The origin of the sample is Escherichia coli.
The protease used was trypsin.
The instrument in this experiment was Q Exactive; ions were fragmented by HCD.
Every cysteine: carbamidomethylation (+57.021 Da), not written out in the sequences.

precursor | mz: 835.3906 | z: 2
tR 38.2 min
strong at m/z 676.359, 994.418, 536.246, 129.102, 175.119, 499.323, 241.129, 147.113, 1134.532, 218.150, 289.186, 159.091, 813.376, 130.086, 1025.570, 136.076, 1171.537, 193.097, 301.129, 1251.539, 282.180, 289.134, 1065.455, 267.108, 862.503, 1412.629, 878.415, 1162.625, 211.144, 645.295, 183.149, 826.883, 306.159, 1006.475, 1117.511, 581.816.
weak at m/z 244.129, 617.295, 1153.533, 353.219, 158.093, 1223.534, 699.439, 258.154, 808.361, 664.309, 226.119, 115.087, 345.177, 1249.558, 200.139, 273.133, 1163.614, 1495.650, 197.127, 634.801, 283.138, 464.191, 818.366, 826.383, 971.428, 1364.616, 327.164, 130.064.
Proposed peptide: TRYDQQSDAWIMR
Match probability: 99%
Lower-ranked matches: none in contention
Mods: none
Formula: C71H108N22O23S
Error: -0.7 ppm
Matched intensity: 47%
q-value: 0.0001
Protein: Uncharacterized protein YebV (yebV, P64503)
Position in protein: 64-76
Organism: Escherichia coli
Residues whose order the peaks leave open: T1-R2, S7-D8
Labelled peaks: 136.076: Imm-Y, 158.093: y1-NH3, 159.091: Imm-W, 175.119: y1, 241.129: b2-NH3, 258.154: b2, 289.134: y2-NH3, 306.159: y2, 536.246: b4, 664.309: b5, 676.359: y5, 826.383: p-H2O^2, 826.883: p-NH3^2, 878.415: y7, 994.418: b8, 1006.475: y8, 1065.455: b9, 1117.511: y9-NH3, 1134.532: y9, 1223.534: a10, 1249.558: y10, 1251.539: b10, 1364.616: b11, 1412.629: y11, 1495.650: b12